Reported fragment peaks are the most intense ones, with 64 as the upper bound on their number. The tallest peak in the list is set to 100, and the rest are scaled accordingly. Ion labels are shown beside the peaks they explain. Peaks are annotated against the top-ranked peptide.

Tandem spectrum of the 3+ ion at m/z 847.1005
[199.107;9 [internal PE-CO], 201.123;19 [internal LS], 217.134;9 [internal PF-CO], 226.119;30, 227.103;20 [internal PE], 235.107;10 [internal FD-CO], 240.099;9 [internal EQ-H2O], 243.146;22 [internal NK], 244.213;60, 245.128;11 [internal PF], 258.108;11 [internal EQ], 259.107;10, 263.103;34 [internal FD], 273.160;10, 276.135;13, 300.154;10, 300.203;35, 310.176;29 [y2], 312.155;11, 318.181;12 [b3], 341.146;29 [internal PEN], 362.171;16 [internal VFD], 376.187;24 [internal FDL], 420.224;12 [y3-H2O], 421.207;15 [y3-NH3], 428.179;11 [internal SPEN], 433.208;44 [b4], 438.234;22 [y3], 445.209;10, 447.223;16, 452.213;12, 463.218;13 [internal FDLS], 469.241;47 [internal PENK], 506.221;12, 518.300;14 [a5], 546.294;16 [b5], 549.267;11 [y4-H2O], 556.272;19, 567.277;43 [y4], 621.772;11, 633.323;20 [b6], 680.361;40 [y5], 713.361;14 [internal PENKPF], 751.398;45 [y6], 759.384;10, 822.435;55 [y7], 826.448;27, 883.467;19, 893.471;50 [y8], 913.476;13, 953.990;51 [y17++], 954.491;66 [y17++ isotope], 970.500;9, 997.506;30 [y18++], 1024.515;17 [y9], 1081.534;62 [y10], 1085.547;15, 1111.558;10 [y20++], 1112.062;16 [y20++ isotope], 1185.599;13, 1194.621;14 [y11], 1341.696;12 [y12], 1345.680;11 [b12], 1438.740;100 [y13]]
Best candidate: AVFDLSPENKPFLGMAAAIEQYK
Probability correct: 99%
Modifications: none; Molecular formula: C117H179N27O34S; Calculated mass: 2538.2828 Da; Error: -1.2 ppm; Bond coverage: 16 of 22; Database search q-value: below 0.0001; Organism: Entamoeba histolytica; Order not fixed by the main ion series: A1-F3, P7-K10, Y22-K23

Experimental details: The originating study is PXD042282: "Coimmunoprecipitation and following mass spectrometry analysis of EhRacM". organism=Entamoeba histolytica HM-1:IMSS. Experimental condition: strain: HM-1:IMSS; material: trophozoites; genotype: empty vector (pEhEx-HA mock); treatment: DSP crosslinking; medium: BIS medium; extract: anti-HA co-immunoprecipitation eluate. Protease for the digest: trypsin. Instrument: Orbitrap Fusion Lumos.